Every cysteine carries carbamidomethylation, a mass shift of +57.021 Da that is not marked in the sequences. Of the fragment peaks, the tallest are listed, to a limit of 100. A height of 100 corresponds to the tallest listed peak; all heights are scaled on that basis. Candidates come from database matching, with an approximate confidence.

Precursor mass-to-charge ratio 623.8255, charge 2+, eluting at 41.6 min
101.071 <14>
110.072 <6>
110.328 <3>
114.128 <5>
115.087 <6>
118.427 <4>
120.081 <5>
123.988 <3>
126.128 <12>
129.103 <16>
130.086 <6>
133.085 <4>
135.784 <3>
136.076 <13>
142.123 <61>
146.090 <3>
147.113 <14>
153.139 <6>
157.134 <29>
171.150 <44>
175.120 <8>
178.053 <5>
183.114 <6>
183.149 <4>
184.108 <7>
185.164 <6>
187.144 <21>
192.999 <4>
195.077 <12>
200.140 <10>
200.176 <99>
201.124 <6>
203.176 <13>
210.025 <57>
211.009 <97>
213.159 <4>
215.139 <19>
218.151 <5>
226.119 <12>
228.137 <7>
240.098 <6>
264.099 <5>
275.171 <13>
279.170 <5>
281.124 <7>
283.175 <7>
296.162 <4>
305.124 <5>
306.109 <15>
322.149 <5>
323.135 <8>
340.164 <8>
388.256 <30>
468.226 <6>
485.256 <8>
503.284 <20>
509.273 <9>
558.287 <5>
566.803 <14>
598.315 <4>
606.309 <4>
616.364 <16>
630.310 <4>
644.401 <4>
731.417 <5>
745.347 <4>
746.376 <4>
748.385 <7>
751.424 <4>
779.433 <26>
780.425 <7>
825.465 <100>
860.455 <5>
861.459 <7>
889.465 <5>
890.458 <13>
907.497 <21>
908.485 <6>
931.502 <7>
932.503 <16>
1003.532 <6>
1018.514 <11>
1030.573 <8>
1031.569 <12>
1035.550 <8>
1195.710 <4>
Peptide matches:
1) NPQQYIDLGAK (99%)
Modifications: none; Elemental formula: C55H87N15O18; Theoretical neutral mass: 1245.6354 Da; Bond coverage: 10 of 10; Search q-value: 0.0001; Stretches of unproven order: none
Ion assignments: 101.071 is immonium Q, 129.103 is y1-18, 130.086 is y1-17, 136.076 is immonium Y, 147.113 is y1, 184.108 is a2, 195.077 is b2-17, 200.140 is y2-18, 201.124 is y2-17, 218.151 is y2, 275.171 is y3, 322.149 is b3-18, 323.135 is b3-17, 340.164 is b3, 388.256 is y4, 468.226 is b4, 503.284 is y5, 509.273 is y9-18^2, 558.287 is y10-17^2, 566.803 is y10^2, 616.364 is y6, 779.433 is y7, 889.465 is y8-18, 890.458 is y8-17, 907.497 is y8, 1018.514 is y9-17, 1035.550 is y9

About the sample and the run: Protein cleavage by trypsin. How were the spectra acquired? On Q Exactive, using HCD.